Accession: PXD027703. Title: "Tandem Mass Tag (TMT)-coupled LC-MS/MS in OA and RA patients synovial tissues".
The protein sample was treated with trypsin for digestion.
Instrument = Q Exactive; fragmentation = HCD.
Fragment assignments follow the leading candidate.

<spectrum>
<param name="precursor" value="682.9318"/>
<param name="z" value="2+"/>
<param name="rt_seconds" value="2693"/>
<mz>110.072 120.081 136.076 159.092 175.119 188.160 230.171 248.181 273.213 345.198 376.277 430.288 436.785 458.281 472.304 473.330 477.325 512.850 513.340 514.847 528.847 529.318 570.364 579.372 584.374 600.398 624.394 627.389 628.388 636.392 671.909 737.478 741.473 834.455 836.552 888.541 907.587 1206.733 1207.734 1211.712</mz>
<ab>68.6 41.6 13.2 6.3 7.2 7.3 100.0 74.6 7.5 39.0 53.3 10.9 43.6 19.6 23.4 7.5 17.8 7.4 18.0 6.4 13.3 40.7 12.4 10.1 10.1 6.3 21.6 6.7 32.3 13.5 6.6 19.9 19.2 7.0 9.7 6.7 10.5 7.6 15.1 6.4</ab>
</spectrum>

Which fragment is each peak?
mz,ion
376.277,y1 +K(+229.16)
477.325,y2 +T
624.394,y3 +F
737.478,y4 +L
836.552,y5 +V
907.587,y6 +A
345.198,b1 +(+229.16)-D
458.281,b2 +I
529.318,b3 +A
628.388,b4 +V
741.473,b5 +L
888.541,b6 +F
430.288,a2
120.081,Imm-F
230.171,cleaved tag

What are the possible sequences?
#1 (+229.16)-DIAVLFTK(+229.16) (confidence 0.99)